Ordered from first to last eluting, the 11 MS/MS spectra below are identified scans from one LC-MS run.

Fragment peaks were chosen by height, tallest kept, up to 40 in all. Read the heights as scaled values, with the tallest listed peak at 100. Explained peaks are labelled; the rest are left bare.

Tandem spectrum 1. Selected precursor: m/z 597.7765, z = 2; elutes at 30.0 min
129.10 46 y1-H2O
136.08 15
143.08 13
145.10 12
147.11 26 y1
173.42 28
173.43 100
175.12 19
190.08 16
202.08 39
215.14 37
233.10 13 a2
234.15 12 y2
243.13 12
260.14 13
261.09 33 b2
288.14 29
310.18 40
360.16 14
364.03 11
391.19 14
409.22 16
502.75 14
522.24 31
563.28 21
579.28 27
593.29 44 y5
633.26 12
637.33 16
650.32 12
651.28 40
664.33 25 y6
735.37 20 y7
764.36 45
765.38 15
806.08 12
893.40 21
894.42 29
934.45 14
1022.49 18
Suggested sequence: MEAQAAPFDSK, 99%
Calculated monoisotopic mass: 1193.5387 Da; Order not shown by the fragments: M1-E2, A3-Q4, P7-D9

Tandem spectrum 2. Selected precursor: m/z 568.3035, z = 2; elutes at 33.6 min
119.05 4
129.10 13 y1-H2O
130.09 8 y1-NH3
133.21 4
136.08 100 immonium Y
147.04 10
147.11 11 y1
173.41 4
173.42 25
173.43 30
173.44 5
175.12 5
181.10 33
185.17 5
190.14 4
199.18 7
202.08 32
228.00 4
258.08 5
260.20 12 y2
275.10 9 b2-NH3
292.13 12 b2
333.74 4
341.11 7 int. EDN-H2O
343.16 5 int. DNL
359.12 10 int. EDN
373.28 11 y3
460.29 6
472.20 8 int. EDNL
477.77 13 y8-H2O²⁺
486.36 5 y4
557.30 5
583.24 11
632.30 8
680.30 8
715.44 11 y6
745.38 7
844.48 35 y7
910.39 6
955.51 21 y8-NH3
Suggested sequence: YQEDNLLLK, 99%
Calculated monoisotopic mass: 1134.5921 Da; Order not shown by the fragments: Y1-Q2, D4-N5

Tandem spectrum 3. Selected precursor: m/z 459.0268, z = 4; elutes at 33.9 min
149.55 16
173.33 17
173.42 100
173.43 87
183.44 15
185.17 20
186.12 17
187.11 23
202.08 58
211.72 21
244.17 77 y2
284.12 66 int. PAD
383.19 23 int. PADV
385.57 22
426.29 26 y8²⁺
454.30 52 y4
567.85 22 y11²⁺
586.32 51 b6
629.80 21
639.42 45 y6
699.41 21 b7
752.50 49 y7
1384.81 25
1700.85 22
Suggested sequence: AGSKIELPADVLGKPLPK, 90%
Calculated monoisotopic mass: 1832.0771 Da; Order not shown by the fragments: A1-E6, P8-D10, G13-K14, P15-L16, P17-K18

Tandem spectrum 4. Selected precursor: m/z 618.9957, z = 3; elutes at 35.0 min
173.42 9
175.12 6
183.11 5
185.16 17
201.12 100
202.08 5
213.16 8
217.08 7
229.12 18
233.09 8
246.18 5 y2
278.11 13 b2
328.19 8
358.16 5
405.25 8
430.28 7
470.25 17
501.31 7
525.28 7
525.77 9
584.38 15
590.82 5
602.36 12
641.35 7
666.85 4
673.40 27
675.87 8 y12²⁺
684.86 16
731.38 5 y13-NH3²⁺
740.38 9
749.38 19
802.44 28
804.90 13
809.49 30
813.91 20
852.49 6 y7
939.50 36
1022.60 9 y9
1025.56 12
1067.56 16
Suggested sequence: YNVQDNVGIHNLEIVK, 90%
Calculated monoisotopic mass: 1853.9636 Da; Order not shown by the fragments: Y1-N2, V3-Q4, D5-V7, G8-I9, H10-I14, V15-K16

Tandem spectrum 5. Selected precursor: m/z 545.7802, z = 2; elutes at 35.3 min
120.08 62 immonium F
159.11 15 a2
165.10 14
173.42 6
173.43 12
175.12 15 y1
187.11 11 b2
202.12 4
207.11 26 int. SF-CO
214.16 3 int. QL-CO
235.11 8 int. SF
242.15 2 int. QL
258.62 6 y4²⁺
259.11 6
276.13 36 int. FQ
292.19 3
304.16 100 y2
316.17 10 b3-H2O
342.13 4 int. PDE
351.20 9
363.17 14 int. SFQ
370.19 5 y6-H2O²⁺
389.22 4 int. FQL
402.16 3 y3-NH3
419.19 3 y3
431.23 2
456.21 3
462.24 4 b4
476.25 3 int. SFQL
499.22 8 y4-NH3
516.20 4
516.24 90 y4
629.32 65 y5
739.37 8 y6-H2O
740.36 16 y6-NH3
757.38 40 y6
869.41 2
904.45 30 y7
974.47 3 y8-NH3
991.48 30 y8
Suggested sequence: VSFQLPDER, 99%
Calculated monoisotopic mass: 1089.5455 Da; Order not shown by the fragments: none

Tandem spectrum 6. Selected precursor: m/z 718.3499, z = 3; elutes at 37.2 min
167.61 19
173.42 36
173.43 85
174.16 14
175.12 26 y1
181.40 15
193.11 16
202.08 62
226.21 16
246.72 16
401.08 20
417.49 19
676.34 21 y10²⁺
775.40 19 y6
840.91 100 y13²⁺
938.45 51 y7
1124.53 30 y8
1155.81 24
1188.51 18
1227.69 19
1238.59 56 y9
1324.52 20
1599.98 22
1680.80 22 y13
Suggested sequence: LSGSQPMTINWYKDDIER, 90%
Calculated monoisotopic mass: 2152.0259 Da; Order not shown by the fragments: L1-Q5, P6-T8, K13-E17

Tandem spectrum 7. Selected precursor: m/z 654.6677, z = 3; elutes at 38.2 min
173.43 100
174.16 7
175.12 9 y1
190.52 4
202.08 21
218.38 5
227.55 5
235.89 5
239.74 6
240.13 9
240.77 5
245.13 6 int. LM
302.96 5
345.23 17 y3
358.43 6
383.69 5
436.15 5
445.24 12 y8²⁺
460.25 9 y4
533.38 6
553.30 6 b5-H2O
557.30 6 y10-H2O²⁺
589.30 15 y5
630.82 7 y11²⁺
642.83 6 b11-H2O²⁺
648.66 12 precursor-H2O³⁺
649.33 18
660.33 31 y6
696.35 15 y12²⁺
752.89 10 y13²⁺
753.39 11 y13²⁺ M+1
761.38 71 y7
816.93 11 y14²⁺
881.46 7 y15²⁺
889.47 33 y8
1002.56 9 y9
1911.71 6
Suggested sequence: EAEKLMEELKTAEDAVR, 99%
Calculated monoisotopic mass: 1960.9776 Da; Order not shown by the fragments: E1-A2, A15-V16

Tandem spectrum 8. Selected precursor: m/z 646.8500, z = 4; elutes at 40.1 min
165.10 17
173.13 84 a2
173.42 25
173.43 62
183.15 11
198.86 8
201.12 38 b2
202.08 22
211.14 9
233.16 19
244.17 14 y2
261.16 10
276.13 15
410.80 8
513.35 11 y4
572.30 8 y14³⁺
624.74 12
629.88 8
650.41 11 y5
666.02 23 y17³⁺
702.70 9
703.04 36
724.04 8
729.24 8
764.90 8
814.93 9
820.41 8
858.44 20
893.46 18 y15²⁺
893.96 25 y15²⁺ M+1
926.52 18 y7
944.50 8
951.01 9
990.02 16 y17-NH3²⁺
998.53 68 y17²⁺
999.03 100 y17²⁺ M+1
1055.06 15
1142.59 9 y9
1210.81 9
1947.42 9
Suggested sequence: SLIFQPLASLKEDTDFEHRIPK, 90%
Calculated monoisotopic mass: 2583.3697 Da; Order not shown by the fragments: S1-L2, I3-Q5, P6-L7, S9-D13, T14-D15, F16-E17, R19-I20, P21-K22

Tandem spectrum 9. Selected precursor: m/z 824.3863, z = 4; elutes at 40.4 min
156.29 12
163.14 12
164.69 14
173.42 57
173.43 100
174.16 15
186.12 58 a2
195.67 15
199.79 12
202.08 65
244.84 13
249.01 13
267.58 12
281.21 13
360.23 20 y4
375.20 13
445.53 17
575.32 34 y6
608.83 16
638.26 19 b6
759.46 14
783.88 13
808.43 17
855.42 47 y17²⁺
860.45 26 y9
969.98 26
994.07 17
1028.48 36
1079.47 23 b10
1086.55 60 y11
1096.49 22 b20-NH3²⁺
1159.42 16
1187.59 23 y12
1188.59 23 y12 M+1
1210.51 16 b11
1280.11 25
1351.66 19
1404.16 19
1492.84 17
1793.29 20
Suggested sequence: NVDGDHVNLDMFDISGSKYTPEGEVSQGGVK, 90%
Calculated monoisotopic mass: 3293.5147 Da; Order not shown by the fragments: N1-H6, V7-D10, F12-I14, S15-Y19, P21-E22, G23-V25, S26-Q27, G28-K31

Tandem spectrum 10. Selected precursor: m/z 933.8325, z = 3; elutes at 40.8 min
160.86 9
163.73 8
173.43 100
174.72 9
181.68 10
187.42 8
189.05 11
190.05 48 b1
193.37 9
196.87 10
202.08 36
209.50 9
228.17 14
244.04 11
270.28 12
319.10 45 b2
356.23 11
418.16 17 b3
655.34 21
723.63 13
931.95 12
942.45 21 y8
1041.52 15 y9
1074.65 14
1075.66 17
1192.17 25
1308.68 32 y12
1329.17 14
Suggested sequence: [Acetyl]-M[Oxidation]EVPIVKPTPVLEPAVVVEHTEEAK, 90%
Calculated monoisotopic mass: 2798.4776 Da; Order not shown by the fragments: P4-E13, P14-V16, V18-K25

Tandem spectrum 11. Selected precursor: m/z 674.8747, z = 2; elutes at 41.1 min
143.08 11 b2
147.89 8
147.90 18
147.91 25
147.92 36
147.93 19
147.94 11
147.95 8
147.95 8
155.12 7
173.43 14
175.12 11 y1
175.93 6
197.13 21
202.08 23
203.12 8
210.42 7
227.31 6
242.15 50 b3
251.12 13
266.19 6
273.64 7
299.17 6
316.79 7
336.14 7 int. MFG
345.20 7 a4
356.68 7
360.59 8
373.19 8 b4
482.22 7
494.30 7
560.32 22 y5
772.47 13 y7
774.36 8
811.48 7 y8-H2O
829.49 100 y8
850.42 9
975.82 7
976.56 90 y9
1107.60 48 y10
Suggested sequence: AAVMFGVINTVAR, 99%
Calculated monoisotopic mass: 1347.7333 Da; Order not shown by the fragments: V7-I8, N9-A12

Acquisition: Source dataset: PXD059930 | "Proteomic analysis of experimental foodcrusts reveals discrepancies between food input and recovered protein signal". Enzymatic digestion was performed using trypsin. Spectra were recorded on Orbitrap Fusion using HCD fragmentation.